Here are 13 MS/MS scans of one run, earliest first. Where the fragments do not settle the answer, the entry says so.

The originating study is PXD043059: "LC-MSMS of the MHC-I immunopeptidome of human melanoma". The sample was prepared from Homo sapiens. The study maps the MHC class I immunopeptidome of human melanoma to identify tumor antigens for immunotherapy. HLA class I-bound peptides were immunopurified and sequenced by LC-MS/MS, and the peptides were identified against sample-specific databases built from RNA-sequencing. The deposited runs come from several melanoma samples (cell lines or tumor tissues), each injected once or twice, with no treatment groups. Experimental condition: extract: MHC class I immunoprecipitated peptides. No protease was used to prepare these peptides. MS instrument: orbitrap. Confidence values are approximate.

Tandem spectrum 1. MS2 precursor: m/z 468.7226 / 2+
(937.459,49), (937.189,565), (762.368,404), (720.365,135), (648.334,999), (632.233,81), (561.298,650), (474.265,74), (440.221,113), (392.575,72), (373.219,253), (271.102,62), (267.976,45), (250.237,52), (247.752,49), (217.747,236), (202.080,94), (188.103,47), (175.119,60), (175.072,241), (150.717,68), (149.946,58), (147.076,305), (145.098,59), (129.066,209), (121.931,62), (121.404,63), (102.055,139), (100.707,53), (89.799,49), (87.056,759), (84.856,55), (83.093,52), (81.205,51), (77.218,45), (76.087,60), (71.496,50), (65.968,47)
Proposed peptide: SSNSSTPTR (99%)
Formula: C35H61N13O17 | Precursor mass error: -0.2 ppm | Explained intensity: 60% | Protein's organism: Homo sapiens
Labelled peaks: 175.119: y1 +R, 373.219: y3 +PT, 474.265: y4 +T, 561.298: y5 +S, 648.334: y6 +S, 762.368: y7 +N, 175.072: b2 +SS, 271.102: b3-H2O, 147.076: a2, 202.080: int SN, 87.056: imm N

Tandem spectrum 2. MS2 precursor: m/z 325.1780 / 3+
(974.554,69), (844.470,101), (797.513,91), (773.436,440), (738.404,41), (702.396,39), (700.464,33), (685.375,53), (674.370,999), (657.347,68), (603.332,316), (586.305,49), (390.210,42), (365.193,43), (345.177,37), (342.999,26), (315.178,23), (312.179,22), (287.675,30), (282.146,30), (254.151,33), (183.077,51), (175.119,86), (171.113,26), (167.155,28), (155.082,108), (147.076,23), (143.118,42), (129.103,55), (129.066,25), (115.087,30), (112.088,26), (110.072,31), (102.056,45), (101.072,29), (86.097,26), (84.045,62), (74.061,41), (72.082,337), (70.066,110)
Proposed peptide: EAVAGRSGAR (99%)
Formula: C38H68N16O14 | Precursor mass error: +2.1 ppm | Explained intensity: 74% | Protein's organism: Homo sapiens
Labelled peaks: 175.119: y1 +R, 390.210: y4 +SGA, 603.332: y6 +GR, 674.370: y7 +A, 773.436: y8 +V, 844.470: y9 +A, 586.305: y6-NH3, 657.347: y7-NH3, 183.077: b2-H2O, 282.146: b3-H2O, 102.056: a1, 101.072: int AG-CO, 129.066: int AG, 143.118: int AV-CO, 171.113: int AV, 72.082: imm V, 84.045: imm E-H2O, 112.088: imm R-NH3

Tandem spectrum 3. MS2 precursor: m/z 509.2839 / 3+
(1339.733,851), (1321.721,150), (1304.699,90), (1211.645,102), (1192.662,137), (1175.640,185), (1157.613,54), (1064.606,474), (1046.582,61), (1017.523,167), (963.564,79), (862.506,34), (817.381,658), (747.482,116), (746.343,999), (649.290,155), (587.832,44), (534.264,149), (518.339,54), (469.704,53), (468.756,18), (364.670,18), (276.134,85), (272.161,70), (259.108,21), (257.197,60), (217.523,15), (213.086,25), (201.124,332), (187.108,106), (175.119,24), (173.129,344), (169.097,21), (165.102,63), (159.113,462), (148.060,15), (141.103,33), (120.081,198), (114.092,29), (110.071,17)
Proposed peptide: SVFQTTDTKSKRK (99%)
Formula: C65H112N20O22 | Precursor mass error: +2.5 ppm | Explained intensity: 47% | Protein's organism: Homo sapiens
Labelled peaks: 518.339: y4, 747.482: y6 +TK, 862.506: y7 +D, 963.564: y8 +T, 1064.606: y9 +T, 1192.662: y10 +Q, 1339.733: y11 +F, 187.108: b2 +SV, 1046.582: y9-H2O, 1175.640: y10-NH3, 587.832: y10-H2O 2+, 1321.721: y11-H2O, 169.097: b2-H2O, 159.113: a2, 276.134: int FQ, 120.081: imm F

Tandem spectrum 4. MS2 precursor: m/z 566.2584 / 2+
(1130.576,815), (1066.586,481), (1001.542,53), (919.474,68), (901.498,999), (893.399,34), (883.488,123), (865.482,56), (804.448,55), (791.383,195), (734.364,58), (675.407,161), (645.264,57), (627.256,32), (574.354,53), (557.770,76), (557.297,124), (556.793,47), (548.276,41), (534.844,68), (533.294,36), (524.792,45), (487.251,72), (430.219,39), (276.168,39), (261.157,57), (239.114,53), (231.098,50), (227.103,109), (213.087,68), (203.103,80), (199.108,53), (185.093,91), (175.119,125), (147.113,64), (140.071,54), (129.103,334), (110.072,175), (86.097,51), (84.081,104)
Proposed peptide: HTSDGFPENK (90%)
Formula: C48H70N14O18 | Precursor mass error: +2.6 ppm | Explained intensity: 19% | Protein's organism: Homo sapiens
Labelled peaks: 147.113: y1 +K, 261.157: y2 +N, 487.251: y4 +PE, 893.399: y8, 239.114: b2 +HT, 645.264: b6, 129.103: y1-H2O, 627.256: b6-H2O, 84.081: imm K-NH3, 110.072: imm H

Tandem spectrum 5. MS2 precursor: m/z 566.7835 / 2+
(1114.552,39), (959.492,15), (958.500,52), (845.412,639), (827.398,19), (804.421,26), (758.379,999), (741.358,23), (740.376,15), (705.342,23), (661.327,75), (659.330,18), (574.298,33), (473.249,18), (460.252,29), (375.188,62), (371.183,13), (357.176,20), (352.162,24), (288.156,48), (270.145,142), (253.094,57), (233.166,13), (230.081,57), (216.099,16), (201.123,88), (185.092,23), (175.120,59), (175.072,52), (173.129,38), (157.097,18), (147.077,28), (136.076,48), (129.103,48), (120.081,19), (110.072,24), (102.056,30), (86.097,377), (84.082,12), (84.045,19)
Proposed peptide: SSISPSNGVER (99%)
Formula: C45H77N15O19 | Precursor mass error: +0.4 ppm | Explained intensity: 88% | Protein's organism: Homo sapiens
Labelled peaks: 175.120: y1 +R, 460.252: y4 +GVE, 574.298: y5 +N, 661.327: y6 +S, 758.379: y7 +P, 845.412: y8 +S, 958.500: y9 +I, 175.072: b2 +SS, 288.156: b3 +I, 375.188: b4 +S, 740.376: y7-H2O, 741.358: y7-NH3, 371.183: y7-NH3 2+, 827.398: y8-H2O, 270.145: b3-H2O, 357.176: b4-H2O, 147.077: a2, 129.103: int GV-CO, 157.097: int GV, 173.129: int SI-CO, 185.092: int SP, 201.123: int SI, 84.045: imm E-H2O, 86.097: imm L/I, 102.056: imm E

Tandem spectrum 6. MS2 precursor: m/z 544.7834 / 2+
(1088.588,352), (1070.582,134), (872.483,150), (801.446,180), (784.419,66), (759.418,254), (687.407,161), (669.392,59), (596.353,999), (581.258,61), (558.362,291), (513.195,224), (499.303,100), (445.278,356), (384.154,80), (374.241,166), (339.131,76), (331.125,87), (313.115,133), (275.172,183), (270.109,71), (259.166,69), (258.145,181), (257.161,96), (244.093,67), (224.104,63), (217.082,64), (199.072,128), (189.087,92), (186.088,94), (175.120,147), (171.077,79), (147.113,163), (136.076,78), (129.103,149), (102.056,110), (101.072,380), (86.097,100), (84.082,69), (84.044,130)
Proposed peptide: ESANELAVQK (99%)
Formula: C45H77N13O18 | Precursor mass error: +1.2 ppm | Explained intensity: 59% | Protein's organism: Homo sapiens
Labelled peaks: 147.113: y1 +K, 275.172: y2 +Q, 374.241: y3 +V, 445.278: y4 +A, 558.362: y5 +L, 687.407: y6 +E, 801.446: y7 +N, 872.483: y8 +A, 217.082: b2 +ES, 129.103: y1-H2O, 257.161: y2-H2O, 258.145: y2-NH3, 669.392: y6-H2O, 784.419: y7-NH3, 199.072: b2-H2O, 270.109: b3-H2O, 384.154: b4-H2O, 513.195: b5-H2O, 102.056: a1, 189.087: a2, 186.088: int AN, 244.093: int NE, 84.044: imm E-H2O, 84.082: imm K-NH3, 86.097: imm L/I, 101.072: imm Q
Probable co-eluting peptide: DSQYPPVQR/2 at m/z 545.27, with 175.120: y1, 331.125: b3, 499.303: y4, 596.353: y5, 759.418: y6

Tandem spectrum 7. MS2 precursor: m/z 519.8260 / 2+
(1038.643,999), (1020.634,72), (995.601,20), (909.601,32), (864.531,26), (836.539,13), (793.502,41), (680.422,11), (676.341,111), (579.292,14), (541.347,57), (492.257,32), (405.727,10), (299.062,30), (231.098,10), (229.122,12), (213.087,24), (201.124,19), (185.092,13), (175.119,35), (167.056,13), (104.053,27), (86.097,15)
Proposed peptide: EVLRPVVAR (99%)
Formula: C46H83N15O12 | Precursor mass error: +2.8 ppm | Explained intensity: 76% | Protein's organism: Homo sapiens
Labelled peaks: 175.119: y1 +R, 541.347: y5, 909.601: y8 +VLR, 793.502: b7, 864.531: b8 +A, 680.422: y6-NH3, 201.124: a2, 836.539: a8, 1038.643: precursor, 86.097: imm L/I

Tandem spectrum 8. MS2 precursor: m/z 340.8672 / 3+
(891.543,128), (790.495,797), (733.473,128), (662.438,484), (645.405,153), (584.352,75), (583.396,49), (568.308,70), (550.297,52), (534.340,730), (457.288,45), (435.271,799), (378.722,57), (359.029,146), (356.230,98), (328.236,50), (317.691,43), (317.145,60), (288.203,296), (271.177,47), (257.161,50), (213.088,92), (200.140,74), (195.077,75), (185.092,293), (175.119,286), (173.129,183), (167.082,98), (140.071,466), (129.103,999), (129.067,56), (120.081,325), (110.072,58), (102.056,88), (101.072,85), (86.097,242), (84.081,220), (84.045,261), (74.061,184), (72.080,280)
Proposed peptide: ETGAKVFLR (99%)
Formula: C46H77N13O13 | Precursor mass error: +3.3 ppm | Explained intensity: 68% | Protein's organism: Homo sapiens
Labelled peaks: 175.119: y1 +R, 288.203: y2 +L, 435.271: y3 +F, 534.340: y4 +V, 662.438: y5 +K, 733.473: y6 +A, 790.495: y7 +G, 891.543: y8 +T, 271.177: y2-NH3, 645.405: y5-NH3, 213.088: b2-H2O, 568.308: b6-H2O, 102.056: a1, 101.072: int GA-CO, 129.067: int GA, 200.140: int AK, 257.161: int GAK, 356.230: int GAKV, 72.080: imm V, 74.061: imm T, 84.045: imm E-H2O, 84.081: imm K-NH3, 86.097: imm L/I, 120.081: imm F

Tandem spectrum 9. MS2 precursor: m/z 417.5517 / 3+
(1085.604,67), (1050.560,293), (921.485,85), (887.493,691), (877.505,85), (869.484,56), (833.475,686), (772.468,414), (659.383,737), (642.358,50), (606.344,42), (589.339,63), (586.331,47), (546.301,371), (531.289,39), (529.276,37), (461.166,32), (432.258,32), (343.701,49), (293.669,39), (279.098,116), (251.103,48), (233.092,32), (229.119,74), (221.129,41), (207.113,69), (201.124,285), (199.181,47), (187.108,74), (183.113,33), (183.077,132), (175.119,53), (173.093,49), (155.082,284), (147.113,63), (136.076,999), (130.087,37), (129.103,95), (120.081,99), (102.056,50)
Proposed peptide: EAYDIINREK (99%)
Formula: C54H87N15O19 | Precursor mass error: +2.4 ppm | Explained intensity: 71% | Protein's organism: Homo sapiens
Labelled peaks: 147.113: y1 +K, 432.258: y3 +RE, 546.301: y4 +N, 659.383: y5 +I, 772.468: y6 +I, 887.493: y7 +D, 1050.560: y8 +Y, 129.103: y1-H2O, 130.087: y1-NH3, 529.276: y4-NH3, 642.358: y5-NH3, 869.484: y7-H2O, 183.077: b2-H2O, 461.166: b4-H2O, 102.056: a1, 173.093: a2, 201.124: int DI-CO, 229.119: int DI, 251.103: int YD-CO, 279.098: int YD, 136.076: imm Y

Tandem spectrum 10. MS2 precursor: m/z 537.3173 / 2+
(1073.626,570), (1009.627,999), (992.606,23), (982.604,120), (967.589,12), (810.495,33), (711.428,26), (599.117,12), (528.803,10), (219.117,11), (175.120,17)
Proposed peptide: M(ox)VVGRGLLGR (60%)
Labelled peaks: 175.120: y1 +R, 711.428: y7-NH3, 810.495: y8-NH3, 219.117: a2, 528.803: precursor-NH3 2+, 1073.626: precursor

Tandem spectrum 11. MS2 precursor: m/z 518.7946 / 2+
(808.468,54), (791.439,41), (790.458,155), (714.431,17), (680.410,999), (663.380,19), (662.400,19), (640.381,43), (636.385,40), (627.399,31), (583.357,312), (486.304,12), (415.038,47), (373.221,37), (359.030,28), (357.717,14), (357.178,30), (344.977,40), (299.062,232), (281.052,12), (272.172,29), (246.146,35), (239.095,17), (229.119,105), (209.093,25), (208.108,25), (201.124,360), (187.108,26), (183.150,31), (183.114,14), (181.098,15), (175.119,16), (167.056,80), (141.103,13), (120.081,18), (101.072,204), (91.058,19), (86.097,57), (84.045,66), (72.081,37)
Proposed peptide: DIQPPITPR (99%)
Formula: C46H77N13O14 | Precursor mass error: +3.2 ppm | Explained intensity: 75% | Protein's organism: Homo sapiens
Labelled peaks: 175.119: y1 +R, 272.172: y2 +P, 373.221: y3 +T, 486.304: y4 +I, 583.357: y5 +P, 680.410: y6 +P, 808.468: y7 +Q, 229.119: b2 +DI, 357.178: b3 +Q, 662.400: y6-H2O, 663.380: y6-NH3, 790.458: y7-H2O, 791.439: y7-NH3, 201.124: a2, 84.045: imm Q-NH3, 86.097: imm L/I, 101.072: imm Q

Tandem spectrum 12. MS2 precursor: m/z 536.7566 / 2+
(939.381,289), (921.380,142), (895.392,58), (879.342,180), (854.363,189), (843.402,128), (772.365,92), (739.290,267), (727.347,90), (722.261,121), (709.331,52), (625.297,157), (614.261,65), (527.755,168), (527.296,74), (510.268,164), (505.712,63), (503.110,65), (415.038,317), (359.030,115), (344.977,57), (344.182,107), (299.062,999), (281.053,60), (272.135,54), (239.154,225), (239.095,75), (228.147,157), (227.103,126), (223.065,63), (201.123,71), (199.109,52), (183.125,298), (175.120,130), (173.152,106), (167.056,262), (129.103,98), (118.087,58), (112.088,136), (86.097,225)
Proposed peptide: QTAFDFTSR (90%)
Formula: C47H69N13O16 | Precursor mass error: +0.1 ppm | Explained intensity: 16% | Protein's organism: Homo sapiens
Labelled peaks: 175.120: y1 +R, 510.268: y4 +FTS, 625.297: y5 +D, 772.365: y6 +F, 843.402: y7 +A, 527.755: precursor-H2O 2+, 112.088: imm R-NH3

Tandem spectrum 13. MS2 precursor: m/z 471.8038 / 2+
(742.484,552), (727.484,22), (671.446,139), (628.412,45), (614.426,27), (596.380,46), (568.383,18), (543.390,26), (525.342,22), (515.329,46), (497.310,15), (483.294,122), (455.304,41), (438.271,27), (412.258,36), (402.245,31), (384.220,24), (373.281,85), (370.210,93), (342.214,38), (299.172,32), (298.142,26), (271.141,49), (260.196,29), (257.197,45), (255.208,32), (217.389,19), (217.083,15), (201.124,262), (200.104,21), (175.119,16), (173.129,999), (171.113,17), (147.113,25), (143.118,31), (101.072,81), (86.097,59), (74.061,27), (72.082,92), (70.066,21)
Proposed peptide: TVAGAAVLLK (99%)
Formula: C43H79N11O12 | Precursor mass error: +2.2 ppm | Explained intensity: 74% | Protein's organism: Homo sapiens
Labelled peaks: 147.113: y1 +K, 260.196: y2 +L, 373.281: y3 +L, 543.390: y5 +AV, 614.426: y6 +A, 671.446: y7 +G, 742.484: y8 +A, 201.124: b2 +TV, 74.061: a1, 173.129: a2, 143.118: int VA-CO, 171.113: int VA, 200.104: int AGA, 271.141: int AGAA, 299.172: int VAGA, 72.082: imm V, 86.097: imm L/I
Probable co-eluting peptide: DTVLIGAVR/2 at m/z 472.28, with 175.119: y1, 217.083: b2, 402.245: y4, 515.329: y5, 628.412: y6, 727.484: y7